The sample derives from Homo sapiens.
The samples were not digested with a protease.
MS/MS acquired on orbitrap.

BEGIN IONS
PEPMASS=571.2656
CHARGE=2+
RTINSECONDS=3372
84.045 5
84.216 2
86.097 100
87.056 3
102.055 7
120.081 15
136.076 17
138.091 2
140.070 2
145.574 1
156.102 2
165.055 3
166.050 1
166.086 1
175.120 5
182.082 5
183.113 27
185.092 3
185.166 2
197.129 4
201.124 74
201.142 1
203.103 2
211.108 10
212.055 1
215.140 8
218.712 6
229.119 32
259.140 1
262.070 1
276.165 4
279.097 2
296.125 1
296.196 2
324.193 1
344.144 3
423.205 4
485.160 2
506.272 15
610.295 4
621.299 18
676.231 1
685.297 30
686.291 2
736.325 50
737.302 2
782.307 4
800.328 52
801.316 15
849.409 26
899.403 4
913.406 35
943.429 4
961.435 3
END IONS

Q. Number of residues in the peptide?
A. 9 amino acid residues.

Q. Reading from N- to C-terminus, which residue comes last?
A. Arginine [R].

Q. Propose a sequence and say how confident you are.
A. EVIDDFM[Oxidation]TR
Estimated confidence: 99%

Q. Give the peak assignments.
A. 84.045 = immonium E-H2O, 86.097 = immonium L/I, 102.055 = a(1), 120.081 = immonium F, 175.120 = y(1), 201.124 = a(2), 211.108 = b(2)-H2O, 229.119 = b(2), 259.140 = y(2)-NH3, 276.165 = y(2), 324.193 = b(3)-H2O, 344.144 = int. IDD, 423.205 = y(3), 506.272 = y(4)-CH4SO, 621.299 = y(5)-CH4SO, 685.297 = y(5), 736.325 = y(6)-CH4SO, 782.307 = y(6)-H2O, 800.328 = y(6), 849.409 = y(7)-CH4SO, 913.406 = y(7)

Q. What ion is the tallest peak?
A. The signal at m/z 86.097 is annotated immonium L/I: the immonium ion of leucine or isoleucine.

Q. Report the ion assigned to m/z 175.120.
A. m/z 175.120 is due to y(1), that is, the last residue (R), charge 1+.

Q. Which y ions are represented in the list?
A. y1, y2, y3, y5, y6 and y7.

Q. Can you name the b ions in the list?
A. b2.